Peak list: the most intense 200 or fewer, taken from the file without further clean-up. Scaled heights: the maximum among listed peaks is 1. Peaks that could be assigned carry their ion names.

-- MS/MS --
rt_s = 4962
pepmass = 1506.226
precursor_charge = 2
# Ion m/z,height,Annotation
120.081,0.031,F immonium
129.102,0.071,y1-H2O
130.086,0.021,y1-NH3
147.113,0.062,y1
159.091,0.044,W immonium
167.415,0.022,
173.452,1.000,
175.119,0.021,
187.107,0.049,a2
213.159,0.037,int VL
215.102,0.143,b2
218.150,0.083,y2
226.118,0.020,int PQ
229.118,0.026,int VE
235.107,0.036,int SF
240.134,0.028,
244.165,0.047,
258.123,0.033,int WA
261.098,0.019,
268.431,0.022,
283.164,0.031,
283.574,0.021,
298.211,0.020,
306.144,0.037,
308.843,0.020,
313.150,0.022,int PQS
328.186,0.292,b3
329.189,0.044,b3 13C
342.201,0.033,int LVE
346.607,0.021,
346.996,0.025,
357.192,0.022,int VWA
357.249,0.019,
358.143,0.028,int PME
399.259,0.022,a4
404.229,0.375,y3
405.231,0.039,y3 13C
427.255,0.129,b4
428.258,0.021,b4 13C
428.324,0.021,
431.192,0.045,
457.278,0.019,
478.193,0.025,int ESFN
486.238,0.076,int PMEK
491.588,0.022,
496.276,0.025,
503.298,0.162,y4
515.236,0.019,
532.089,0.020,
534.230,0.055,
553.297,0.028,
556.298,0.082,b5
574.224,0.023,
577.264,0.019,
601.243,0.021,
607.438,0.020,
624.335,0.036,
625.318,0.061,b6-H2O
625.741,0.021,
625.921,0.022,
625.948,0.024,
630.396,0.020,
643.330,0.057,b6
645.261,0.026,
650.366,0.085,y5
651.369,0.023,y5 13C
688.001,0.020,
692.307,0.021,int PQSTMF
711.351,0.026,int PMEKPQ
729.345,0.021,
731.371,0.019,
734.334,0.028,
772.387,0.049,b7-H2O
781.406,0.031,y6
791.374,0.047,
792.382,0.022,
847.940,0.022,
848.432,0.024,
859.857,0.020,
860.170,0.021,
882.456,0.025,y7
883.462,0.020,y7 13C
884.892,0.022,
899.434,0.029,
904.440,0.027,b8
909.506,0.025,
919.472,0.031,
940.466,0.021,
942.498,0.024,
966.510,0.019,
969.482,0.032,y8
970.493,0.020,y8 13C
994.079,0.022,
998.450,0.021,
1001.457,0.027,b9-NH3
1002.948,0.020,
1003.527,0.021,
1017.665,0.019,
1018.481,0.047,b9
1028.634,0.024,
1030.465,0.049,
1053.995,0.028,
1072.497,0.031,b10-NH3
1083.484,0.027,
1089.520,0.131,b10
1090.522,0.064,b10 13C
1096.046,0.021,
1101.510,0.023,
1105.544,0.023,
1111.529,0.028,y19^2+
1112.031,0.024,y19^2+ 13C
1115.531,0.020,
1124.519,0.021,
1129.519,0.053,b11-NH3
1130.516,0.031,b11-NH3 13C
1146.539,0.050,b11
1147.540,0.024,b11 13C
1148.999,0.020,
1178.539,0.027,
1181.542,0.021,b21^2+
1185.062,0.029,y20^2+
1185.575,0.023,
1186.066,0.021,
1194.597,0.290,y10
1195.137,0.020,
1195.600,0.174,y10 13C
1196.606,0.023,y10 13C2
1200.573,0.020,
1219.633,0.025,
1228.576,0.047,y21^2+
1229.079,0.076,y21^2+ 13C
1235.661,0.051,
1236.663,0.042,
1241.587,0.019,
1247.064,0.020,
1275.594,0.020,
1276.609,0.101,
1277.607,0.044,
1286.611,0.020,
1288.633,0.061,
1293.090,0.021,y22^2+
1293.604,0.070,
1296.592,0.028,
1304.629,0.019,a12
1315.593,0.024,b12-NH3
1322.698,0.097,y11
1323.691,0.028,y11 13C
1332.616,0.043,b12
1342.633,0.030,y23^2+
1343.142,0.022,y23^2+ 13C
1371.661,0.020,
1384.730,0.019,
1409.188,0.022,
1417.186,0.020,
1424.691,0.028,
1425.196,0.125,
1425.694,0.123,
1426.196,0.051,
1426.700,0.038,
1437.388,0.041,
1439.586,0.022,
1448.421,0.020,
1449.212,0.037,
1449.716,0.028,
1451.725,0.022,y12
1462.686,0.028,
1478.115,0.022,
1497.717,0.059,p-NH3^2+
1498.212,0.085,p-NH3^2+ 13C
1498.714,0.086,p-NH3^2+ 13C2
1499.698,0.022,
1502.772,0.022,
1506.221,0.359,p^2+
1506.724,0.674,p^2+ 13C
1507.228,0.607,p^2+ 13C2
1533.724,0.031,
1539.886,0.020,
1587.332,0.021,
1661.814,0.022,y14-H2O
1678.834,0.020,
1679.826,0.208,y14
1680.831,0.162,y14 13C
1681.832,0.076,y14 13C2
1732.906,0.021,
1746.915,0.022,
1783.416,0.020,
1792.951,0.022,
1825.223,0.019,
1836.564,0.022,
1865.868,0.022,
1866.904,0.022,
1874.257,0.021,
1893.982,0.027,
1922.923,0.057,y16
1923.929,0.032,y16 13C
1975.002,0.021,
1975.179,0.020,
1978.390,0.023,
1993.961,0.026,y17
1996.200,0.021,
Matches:
1. DVLVESFNNAGWPMEKPQSTMFVWAK, probability 99%
Elemental formula: C138H203N33O39S2
Calculated monoisotopic mass: 3010.4357 Da
Share of listed intensity explained: 60%
Species: Sulfurospirillum multivorans
Precursor neutral mass: 3010.437 Da
Stretches of unproven order: D1-V2, P13-M14, P17-Q18

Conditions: Species listed for the study: Sulfurospirillum multivorans and Sulfurospirillum cavolei NBRC 109482. Digestion: trypsin. The peptide ions were fragmented by HCD; the mass spectrometer was Orbitrap Fusion.